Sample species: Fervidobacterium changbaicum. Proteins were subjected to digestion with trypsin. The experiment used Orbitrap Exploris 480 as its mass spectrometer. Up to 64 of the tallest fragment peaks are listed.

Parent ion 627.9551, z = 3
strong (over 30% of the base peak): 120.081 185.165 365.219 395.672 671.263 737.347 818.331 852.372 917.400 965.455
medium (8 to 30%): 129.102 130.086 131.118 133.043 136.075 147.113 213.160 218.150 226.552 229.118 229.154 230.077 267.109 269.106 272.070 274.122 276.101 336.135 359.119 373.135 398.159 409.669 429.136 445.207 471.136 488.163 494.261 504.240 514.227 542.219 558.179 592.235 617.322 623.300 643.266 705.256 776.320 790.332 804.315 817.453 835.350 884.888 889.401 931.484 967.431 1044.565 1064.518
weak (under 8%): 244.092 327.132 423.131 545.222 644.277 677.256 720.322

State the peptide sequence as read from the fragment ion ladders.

Given a precursor m/z of 627.9551 and a charge of 3+, the neutral mass equals 1880.843 Da.

y series, read from the C-terminus, starting from water plus a proton (19.018):
y1 147.113: +128.095 = K
y2 218.150: +71.037 = A
y3 365.219: +147.069 = F
y4 494.261: +129.042 = E
y5 623.300: +129.039 = E
y6 737.347: +114.047 = N
y7 852.372: +115.025 = D
y8 965.455: +113.083 = L/I
y9 1064.518: +99.063 = V
Last y -> MH+ (whole peptide): 817.33 = a stretch of undetermined residues

We read the b series from the N-terminus, starting from a proton (1.007):
b2 274.122: +273.115 = a mass that would fit C(+57.02) + L/I, or S + W
b4 542.219: +268.097 = a mass that would fit H + M
b5 671.263: +129.044 = E
b6 818.331: +147.068 = F
b7 917.400: +99.069 = V

Reading, N- to C-terminus: [gap 273.115][gap 268.097]EFVLDNEEFAK (unresolved stretches are given as masses). Leu and Ile weigh the same, so both are written L.

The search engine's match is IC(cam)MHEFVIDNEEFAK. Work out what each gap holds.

273.115: IC(cam), 273.115 by calculation
268.097: MH, 268.099 by calculation
Calculated mass 1880.844 Da; observed 1880.843 Da.

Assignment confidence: 99%
Ion assignments: {"imm F": 120.081, "y1-H2O": 129.102, "y1-NH3": 130.086, "imm C(cam)": 133.043, "y1": 147.113, "y2": 218.150, "int(ID)": 229.118, "int(DN)": 230.077, "int(NE)": 244.092, "int(HE)": 267.109, "int(MH)": 269.106, "b2": 274.122, "b5-H2O(2+)": 327.132, "b5(2+)": 336.135, "int(DNE)": 359.119, "y3": 365.219, "int(NEE)": 373.135, "b6(2+)": 409.669, "int(C(cam)MH)": 429.136, "int(DNEE)": 488.163, "y4": 494.261, "a4": 514.227, "b4": 542.219, "int(C(cam)MHE)": 558.179, "y5": 623.300, "a5": 643.266, "b5": 671.263, "y6-NH3": 720.322, "y6": 737.347, "a6": 790.332, "b6": 818.331, "y7-NH3": 835.350, "y7": 852.372, "y14(2+)": 884.888, "a7": 889.401, "b7": 917.400, "y8": 965.455, "y9": 1064.518}
Likely co-fragmented peptide: VLLNSLLNDQK (2+, m/z 628.86): b2 213.160, y4 504.240, y5 617.322, y8 931.484, y9 1044.565